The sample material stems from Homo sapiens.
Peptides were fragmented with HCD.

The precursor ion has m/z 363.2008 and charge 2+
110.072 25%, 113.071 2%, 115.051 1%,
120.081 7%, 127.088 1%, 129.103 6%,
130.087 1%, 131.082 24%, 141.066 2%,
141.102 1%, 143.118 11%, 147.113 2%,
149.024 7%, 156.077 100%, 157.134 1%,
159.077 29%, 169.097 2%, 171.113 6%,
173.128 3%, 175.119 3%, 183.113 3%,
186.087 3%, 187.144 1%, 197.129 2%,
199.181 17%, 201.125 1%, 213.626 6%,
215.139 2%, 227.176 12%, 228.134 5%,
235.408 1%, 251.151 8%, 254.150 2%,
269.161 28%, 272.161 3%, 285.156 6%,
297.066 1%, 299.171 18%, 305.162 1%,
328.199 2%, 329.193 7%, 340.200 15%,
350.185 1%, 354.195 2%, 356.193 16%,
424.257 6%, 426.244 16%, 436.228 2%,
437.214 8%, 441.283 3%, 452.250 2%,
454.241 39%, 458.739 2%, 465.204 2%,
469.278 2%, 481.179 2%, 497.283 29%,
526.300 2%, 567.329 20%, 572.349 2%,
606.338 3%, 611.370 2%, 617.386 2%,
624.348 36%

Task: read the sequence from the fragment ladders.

The precursor's neutral mass is 724.387 Da, given m/z 363.2008 and charge 2+.

Starting from water plus a proton (19.018), the y series reads from the C-terminus:
y1 156.077: +137.059 = H
y2 269.161: +113.084 = L/I
y3 340.200: +71.039 = A
y4 454.241: +114.041 = N
y5 567.329: +113.088 = L/I
y6 624.348: +57.019 = G
What remains between the final y ion and the whole peptide (MH+)? 101.05 = T

Reading from the N-terminal end, the b series starts at a proton (1.007):
b2 159.077: +158.070 = a gap that could be A + S, or G + T
b3 272.161: +113.084 = L/I

The spectrum matches TGLNALH, whose calculated mass is 724.387 Da. The masses do not tell L from I, so that choice is not read from the ladders.

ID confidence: 99%
Peak annotations: 110.072 immonium H, 131.082 a2, 141.066 b2-H2O, 143.118 int(GL-CO), 156.077 y1, 159.077 b2, 171.113 int(GL), 186.087 int(NA), 228.134 int(LN), 251.151 y2-H2O, 254.150 b3-H2O, 269.161 y2, 272.161 b3, 285.156 int(GLN), 299.171 int(LNA), 340.200 y3, 354.195 p-H2O(2+), 356.193 int(GLNA), 436.228 y4-H2O, 437.214 y4-NH3, 454.241 y4, 567.329 y5, 624.348 y6